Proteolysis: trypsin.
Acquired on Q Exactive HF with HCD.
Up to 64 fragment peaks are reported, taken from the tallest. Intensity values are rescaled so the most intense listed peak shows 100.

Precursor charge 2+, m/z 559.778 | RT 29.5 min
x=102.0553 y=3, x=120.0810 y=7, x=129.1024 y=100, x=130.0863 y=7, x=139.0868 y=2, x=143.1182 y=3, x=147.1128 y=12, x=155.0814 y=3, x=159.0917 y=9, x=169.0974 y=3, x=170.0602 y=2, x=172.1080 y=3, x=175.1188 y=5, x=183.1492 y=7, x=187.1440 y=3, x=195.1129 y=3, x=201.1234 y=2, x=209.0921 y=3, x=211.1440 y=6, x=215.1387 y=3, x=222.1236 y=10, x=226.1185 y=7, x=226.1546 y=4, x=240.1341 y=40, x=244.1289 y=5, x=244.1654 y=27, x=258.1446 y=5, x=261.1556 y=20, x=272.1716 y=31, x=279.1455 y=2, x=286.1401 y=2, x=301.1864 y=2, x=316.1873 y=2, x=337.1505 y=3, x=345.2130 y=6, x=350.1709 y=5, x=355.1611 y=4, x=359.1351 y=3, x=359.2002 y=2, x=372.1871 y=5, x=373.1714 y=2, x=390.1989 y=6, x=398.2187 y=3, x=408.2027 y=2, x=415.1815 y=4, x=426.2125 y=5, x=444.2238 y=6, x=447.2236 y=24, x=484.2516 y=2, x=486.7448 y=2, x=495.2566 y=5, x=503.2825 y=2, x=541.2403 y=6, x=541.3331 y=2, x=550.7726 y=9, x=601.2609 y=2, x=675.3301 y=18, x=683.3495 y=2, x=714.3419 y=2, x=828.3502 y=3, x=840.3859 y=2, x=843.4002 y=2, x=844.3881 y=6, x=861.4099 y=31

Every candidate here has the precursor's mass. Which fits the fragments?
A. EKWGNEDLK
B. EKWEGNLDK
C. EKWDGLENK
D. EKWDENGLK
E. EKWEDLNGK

Choice C (EKWDGLENK). Matching b and y ions: 6 for A, 6 for B, 9 for C, 6 for D and 6 for E.

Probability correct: 0.99
Ions assigned:
129.10: y1-H2O
240.13: b2-H2O
861.41: y7
261.16: y2
675.33: y6
147.11: y1
550.77: p-H2O++
159.09: imm W
130.09: y1-NH3
390.20: y3
444.22: b3
844.39: y7-NH3
541.24: b4-H2O
372.19: y3-H2O
495.26: y8++
244.13: y2-NH3
426.21: b3-H2O
258.14: b2
415.18: int. DGLE
359.14: int. WDG
102.06: a1
840.39: b7-H2O
286.14: int. DGL
503.28: y4
843.40: y7-H2O
486.74: y8-NH3++
373.17: y3-NH3